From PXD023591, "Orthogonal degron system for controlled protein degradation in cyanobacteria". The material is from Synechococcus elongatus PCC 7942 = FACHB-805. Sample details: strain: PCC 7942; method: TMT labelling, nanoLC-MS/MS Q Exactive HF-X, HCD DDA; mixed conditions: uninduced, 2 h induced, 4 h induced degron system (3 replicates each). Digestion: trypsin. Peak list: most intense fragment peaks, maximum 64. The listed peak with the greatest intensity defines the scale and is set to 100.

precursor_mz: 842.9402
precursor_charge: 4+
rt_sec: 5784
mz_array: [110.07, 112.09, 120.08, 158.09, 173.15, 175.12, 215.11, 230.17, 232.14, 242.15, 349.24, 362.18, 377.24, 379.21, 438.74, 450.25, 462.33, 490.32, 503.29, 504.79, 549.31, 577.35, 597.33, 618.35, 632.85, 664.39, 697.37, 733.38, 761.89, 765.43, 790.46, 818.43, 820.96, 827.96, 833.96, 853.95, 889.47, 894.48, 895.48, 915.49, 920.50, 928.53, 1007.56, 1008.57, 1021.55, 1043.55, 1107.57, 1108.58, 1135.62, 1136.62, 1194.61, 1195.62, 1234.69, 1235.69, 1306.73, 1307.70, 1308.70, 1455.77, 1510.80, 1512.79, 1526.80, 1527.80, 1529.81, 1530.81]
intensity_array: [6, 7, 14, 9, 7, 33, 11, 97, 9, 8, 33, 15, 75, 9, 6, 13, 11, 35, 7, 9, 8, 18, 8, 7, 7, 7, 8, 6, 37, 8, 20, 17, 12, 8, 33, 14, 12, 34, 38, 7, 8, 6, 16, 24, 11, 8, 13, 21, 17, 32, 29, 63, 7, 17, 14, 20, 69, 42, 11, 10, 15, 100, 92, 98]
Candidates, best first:
1) [+229.1629]-NLSAEALHQAEELAAALNSVQVM[+15.9949]TESIQR, high, 90%
Chemical formula: C139[13C]4H239N40[15N]O50S | Matched intensity: 27% | Bond coverage: 11 of 28 | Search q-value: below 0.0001 | Precursor neutral mass: 3367.732 Da | Residues whose order the peaks leave open: N1-L7, H8-Q9, A16-M23, T24-E25, S26-Q28
Marked peaks: 110.07 -> imm(H) | 112.09 -> imm(R-17) | 158.09 -> y1-17 | 175.12 -> y1 | 230.17 -> intact tag | 503.29 -> y4 | 597.33 -> b9^2+ | 632.85 -> b10^2+ | 697.37 -> b11^2+ | 733.38 -> y6 | 761.89 -> b12^2+ | 818.43 -> b13^2+ | 853.95 -> b14^2+ | 889.47 -> b15^2+ | 915.49 -> y8-64 | 928.53 -> b7 | 1043.55 -> y9-64 | 1527.80 -> y14-64